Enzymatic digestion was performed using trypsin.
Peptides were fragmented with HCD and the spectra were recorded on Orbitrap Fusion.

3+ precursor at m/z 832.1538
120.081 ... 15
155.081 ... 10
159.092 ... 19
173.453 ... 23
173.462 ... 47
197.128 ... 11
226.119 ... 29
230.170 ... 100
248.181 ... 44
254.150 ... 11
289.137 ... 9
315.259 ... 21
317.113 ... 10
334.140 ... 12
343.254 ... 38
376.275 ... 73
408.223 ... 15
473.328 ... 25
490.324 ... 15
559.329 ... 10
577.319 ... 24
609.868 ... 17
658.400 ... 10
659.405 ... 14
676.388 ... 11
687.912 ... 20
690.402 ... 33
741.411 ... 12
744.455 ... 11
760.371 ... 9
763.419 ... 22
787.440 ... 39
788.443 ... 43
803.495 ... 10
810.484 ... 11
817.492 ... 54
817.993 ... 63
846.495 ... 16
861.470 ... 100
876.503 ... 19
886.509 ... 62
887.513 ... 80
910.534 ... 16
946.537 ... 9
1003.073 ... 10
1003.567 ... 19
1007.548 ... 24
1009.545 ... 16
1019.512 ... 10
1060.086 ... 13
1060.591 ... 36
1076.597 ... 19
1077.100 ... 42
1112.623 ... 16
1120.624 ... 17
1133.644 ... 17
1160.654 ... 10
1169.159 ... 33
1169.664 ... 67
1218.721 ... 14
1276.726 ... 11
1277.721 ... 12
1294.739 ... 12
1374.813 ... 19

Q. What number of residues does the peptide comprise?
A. Length: 16 residues.

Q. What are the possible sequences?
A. (tmt)-IFGESIMIGVK(tmt)PC(cam)IDK(tmt)
Estimated confidence: very high, 99%

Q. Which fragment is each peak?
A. 230.17 -> intact tag, 861.47 -> y5, 376.28 -> y1, 817.99 -> b11++ isotope, 817.49 -> b11++, 1077.10 -> y15++ isotope, 343.25 -> b1, 1007.55 -> b7, 763.42 -> b5, 315.26 -> a1, 687.91 -> y8++, 1076.60 -> y15++, 876.50 -> b6, 1374.81 -> y8, 1003.57 -> y14++ isotope, 1120.62 -> b8, 609.87 -> y6++, 120.08 -> Imm-F, 490.32 -> b2, 1218.72 -> y6, 659.41 -> y7++, 1060.09 -> b15++, 334.14 -> internal FGE, 1277.72 -> b10 isotope, 676.39 -> b4, 744.46 -> y9++, 1276.73 -> b10, 1003.07 -> y14++

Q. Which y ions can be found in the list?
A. y1, y5, y6, y7, y8, y9, y14 and y15.

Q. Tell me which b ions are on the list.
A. b1, b2, b4, b5, b6, b7, b8, b10, b11 and b15.

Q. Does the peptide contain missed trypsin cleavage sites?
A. No site was missed.

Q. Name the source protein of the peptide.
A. Nucleoporin NUP35 (NUP35, Q8NFH5), residues 231 to 246.